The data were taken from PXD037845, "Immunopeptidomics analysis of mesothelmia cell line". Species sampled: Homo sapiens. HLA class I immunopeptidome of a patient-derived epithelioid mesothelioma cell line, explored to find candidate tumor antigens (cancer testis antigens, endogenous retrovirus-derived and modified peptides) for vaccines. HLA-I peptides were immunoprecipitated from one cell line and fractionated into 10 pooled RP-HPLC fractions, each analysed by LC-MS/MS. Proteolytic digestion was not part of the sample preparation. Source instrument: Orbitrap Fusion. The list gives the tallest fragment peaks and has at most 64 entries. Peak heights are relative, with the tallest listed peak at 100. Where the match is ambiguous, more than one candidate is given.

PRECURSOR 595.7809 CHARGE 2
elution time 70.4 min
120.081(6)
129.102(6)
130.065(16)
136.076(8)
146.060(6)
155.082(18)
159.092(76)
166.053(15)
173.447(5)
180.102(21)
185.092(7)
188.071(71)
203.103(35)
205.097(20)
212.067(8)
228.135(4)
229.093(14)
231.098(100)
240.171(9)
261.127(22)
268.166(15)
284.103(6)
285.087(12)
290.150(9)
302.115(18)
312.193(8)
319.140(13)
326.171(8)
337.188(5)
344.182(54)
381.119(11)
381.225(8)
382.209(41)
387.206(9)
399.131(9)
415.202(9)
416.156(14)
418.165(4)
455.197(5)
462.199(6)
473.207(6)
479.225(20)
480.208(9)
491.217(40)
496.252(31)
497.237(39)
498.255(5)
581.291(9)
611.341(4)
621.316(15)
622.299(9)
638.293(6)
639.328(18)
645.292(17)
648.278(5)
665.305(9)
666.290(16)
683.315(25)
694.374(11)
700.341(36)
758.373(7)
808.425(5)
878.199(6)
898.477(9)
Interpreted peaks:
mz,ion
205.097,y(1)
319.140,y(2)
700.341,y(6)
231.098,b(2)
344.182,b(3)
491.217,b(4)
645.292,b(6)
758.373,b(7)
302.115,y(2)-NH3
416.156,y(3)-NH3
683.315,y(6)-NH3
326.171,b(3)-H2O
473.207,b(4)-H2O
581.291,b(6)-CH4SO
694.374,b(7)-CH4SO
808.425,b(8)-CH4SO
203.103,a(2)
155.082,internal PG
228.135,internal IN
229.093,internal NN
261.127,internal IM[Oxidation]
268.166,internal PGI
382.209,internal PGIN
415.202,internal IM[Oxidation]PG
496.252,internal PGINN
159.092,W immonium
Sequence: TEIM[Oxidation]PGINNW, 0.99
Elemental formula: C52H79N13O17S
Theoretical neutral mass: 1189.5438 Da
Error: +2.9 ppm
Explained intensity: 60%
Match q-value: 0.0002
Protein match: C2 domain-containing protein 5 (C2CD5, Q86YS7)
Location: 709-718
Taxon: Homo sapiens
Precursor neutral mass: 1189.547 Da